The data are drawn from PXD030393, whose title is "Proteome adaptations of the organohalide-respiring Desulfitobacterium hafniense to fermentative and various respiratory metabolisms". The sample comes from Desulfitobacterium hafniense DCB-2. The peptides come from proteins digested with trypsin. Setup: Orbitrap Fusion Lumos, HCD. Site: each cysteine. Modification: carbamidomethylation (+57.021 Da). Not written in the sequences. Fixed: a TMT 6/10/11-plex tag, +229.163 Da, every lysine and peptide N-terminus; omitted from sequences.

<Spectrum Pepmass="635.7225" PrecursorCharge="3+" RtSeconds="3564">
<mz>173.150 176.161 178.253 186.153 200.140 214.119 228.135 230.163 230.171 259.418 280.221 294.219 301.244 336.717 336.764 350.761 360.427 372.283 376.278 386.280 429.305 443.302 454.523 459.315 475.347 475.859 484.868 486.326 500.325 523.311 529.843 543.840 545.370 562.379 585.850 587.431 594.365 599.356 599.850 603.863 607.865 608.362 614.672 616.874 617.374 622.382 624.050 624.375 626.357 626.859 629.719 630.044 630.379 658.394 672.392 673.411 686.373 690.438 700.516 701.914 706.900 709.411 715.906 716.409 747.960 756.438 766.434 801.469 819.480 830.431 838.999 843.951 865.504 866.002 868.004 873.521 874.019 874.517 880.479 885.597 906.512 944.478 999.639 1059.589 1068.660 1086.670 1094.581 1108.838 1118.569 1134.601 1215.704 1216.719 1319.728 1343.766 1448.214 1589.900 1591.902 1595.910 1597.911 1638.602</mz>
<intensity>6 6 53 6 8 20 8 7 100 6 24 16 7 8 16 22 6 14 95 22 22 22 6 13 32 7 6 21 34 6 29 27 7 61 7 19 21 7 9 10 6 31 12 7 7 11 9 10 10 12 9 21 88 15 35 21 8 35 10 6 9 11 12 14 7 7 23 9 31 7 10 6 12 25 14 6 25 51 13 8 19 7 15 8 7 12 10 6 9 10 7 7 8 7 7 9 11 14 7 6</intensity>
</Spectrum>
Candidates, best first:
  KLANNSEQSVK: firm
Mods: only the fixed ones
Chemical formula: C74[13C]12H148N19[15N]3O25
Calculated monoisotopic mass: 1904.1300 Da
Precursor mass error: +8.2 ppm
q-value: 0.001
Observed mass: 1904.146 Da
Annotated peaks:
| m/z | ion |
|---|---|
| 376.278 | y(1)+ |
| 475.347 | y(2)+ |
| 562.379 | y(3)+ |
| 690.438 | y(4)+ |
| 819.480 | y(5)+ |
| 906.512 | y(6)+ |
| 1134.601 | y(8)+ |
| 587.431 | b(1)+ |
| 294.219 | b(1)++ |
| 700.516 | b(2)+ |
| 350.761 | b(2)++ |
| 386.280 | b(3)++ |
| 885.597 | b(4)+ |
| 443.302 | b(4)++ |
| 999.639 | b(5)+ |
| 500.325 | b(5)++ |
| 1086.670 | b(6)+ |
| 543.840 | b(6)++ |
| 608.362 | b(7)++ |
| 1343.766 | b(8)+ |
| 672.392 | b(8)++ |
| 715.906 | b(9)++ |
| 673.411 | y(4)-NH3+ |
| 336.717 | y(4)-H2O++ |
| 801.469 | y(5)-H2O+ |
| 1068.660 | b(6)-H2O+ |
| 599.356 | b(7)-H2O++ |
| 599.850 | b(7)-NH3++ |
| 706.900 | b(9)-H2O++ |
| 756.438 | b(10)-H2O++ |
| 629.719 | precursor-H2O+++ |
| 630.044 | precursor-NH3+++ |
| 230.171 | intact tag |
| 716.409 | b(9)++ isotope |